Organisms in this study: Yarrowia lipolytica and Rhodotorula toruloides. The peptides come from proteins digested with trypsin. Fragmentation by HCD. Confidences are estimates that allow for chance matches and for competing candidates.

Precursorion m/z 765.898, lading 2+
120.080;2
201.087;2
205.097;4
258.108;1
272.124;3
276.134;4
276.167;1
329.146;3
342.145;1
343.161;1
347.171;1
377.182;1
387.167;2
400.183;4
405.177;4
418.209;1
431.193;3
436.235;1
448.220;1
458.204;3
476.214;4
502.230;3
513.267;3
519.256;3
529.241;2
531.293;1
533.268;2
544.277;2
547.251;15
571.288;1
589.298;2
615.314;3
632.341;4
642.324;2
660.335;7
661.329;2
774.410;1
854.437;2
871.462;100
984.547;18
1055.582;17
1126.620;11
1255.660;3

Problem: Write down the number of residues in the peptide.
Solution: Number of residues: 14.

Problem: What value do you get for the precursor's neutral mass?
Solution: Neutral mass = 2 × (m/z − 1.00728) = 1529.781 Da.

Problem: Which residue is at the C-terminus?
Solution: Arginine, i.e. R.

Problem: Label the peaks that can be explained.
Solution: 276.167 is y2, 533.268 is y4, 661.329 is y5, 774.410 is y6, 871.462 is y7, 436.235 is y7^2, 984.547 is y8, 1055.582 is y9, 1126.620 is y10, 1255.660 is y11, 205.097 is b2, 276.134 is b3, 405.177 is b4, 476.214 is b5, 547.251 is b6, 660.335 is b7, 854.437 is y7-NH3, 387.167 is b4-H2O, 458.204 is b5-H2O, 529.241 is b6-H2O, 642.324 is b7-H2O, 377.182 is a4, 448.220 is a5, 519.256 is a6, 632.341 is a7, 201.087 is int AE, 258.108 is int QE, 272.124 is int AEA, 329.146 is int GAEA, 343.161 is int AEAA, 120.080 is Imm-F

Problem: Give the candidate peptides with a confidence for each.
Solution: FGAEAAIPLQQETR, very high, 99%